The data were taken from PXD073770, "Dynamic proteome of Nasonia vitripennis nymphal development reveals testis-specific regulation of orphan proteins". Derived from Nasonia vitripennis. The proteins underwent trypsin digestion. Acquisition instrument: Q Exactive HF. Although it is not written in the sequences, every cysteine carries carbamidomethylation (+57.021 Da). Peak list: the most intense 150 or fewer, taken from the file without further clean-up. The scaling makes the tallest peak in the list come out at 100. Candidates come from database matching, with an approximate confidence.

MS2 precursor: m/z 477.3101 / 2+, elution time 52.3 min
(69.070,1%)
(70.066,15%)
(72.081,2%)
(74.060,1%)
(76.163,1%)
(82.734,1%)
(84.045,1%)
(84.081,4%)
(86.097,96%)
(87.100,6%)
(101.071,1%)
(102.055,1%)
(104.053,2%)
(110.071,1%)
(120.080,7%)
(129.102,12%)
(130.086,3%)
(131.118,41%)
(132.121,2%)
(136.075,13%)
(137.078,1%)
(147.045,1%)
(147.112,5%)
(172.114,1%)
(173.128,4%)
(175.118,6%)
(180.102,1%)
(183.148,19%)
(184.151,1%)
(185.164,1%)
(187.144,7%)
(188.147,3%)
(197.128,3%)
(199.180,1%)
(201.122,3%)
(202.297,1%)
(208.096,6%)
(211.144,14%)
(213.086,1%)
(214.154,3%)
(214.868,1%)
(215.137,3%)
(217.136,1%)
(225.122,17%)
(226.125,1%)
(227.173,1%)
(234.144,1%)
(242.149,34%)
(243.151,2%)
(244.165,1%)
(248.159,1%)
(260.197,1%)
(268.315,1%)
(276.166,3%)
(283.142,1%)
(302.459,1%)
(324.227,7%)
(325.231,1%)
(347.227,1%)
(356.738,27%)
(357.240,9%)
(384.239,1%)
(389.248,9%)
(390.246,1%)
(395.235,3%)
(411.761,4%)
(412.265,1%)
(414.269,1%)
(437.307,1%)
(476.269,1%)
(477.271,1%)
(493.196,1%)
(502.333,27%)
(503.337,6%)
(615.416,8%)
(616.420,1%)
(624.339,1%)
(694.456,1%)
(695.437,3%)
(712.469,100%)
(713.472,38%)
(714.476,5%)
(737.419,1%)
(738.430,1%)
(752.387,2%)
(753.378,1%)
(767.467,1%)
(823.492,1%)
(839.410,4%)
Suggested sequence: LQPIIITR
Match confidence: 0.99
Mods: none
Theoretical neutral mass: 952.6070 Da
Precursor error: -1.4 ppm
Matched intensity: 76%
From protein: Immunoglobulin-binding protein 1 (100123895, A0A7M7G8Z2)
Location: 256-263
Organism: Nasonia vitripennis
Marked peaks: Imm-P = 70.066, Imm-T = 74.060, Imm-Q-NH3 = 84.045, Imm-L/I = 86.097, Imm-L/I+i = 87.100, Imm-Q = 101.071, y1 = 175.118, internal PI-CO = 183.148, internal PI-CO+i = 184.151, internal IT-CO = 187.144, internal IT-H2O = 197.128, internal II-CO = 199.180, internal PI = 211.144, a2 = 214.154, internal IT = 215.137, b2-NH3 = 225.122, b2-NH3+i = 226.125, internal II = 227.173, b2 = 242.149, b2+i = 243.151, y2 = 276.166, internal PII = 324.227, internal PII+i = 325.231, y6^2 = 356.738, y6^2+i = 357.240, y3 = 389.248, y7-H2O^2 = 411.761, y7-H2O^2+i = 412.265, y4 = 502.333, y4+i = 503.337, y5 = 615.416, y5+i = 616.420, y6-H2O = 694.456, y6-NH3 = 695.437, y6 = 712.469, y6+i = 713.472, y6+2i = 714.476